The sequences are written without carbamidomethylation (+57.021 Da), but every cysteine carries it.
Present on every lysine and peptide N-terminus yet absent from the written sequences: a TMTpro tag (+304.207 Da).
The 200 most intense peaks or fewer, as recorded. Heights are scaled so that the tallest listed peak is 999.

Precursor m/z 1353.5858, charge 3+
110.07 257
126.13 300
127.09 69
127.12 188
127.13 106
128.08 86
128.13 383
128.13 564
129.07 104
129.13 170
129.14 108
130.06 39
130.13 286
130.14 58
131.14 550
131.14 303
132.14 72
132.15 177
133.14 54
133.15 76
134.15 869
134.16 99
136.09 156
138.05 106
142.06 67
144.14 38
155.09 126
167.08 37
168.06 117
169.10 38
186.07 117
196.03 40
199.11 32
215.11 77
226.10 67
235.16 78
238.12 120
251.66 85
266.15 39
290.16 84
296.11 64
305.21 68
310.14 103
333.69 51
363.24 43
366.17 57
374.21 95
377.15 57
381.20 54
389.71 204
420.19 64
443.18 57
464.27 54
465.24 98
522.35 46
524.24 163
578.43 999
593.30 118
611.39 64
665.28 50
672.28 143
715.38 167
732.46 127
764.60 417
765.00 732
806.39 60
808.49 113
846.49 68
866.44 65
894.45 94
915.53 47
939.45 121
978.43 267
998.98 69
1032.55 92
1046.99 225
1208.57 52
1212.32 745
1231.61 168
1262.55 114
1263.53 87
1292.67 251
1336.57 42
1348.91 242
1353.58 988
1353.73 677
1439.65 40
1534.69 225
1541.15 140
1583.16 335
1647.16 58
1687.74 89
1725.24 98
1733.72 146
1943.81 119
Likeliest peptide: CQPGFHSLTEAGCRPCSCDPSGSIDECNIETGR
Estimated confidence: 0.60
Neutral mass: 4057.736 Da
Interpreted peaks:
1353.58  precursor^3
134.15  reporter
128.13  reporter
131.14  reporter
128.13  reporter
1583.16  y28^2
131.14  reporter
126.13  reporter
130.13  reporter
978.43  y8
110.07  Imm-H
1534.69  y14
127.12  reporter
132.15  reporter
129.13  reporter
1231.61  b8
1733.72  y31^2
1541.15  b25^2
593.30  b2
129.14  reporter
127.13  reporter
134.16  reporter
1725.24  y31-NH3^2
465.24  b1
894.45  b5
215.11  y2-NH3
133.15  reporter
132.14  reporter
305.21  tag ion
866.44  a5
130.14  reporter
133.14  reporter

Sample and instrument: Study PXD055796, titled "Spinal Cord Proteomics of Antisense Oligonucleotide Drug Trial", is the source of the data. Material from Homo sapiens was analysed. Conditions of this sample: run type: fraction series; material: spinal cord tissue; extract: high-pH reversed-phase peptide fraction; fraction: 54. Proteins were digested with trypsin. Data were collected with HCD fragmentation on Orbitrap Astral.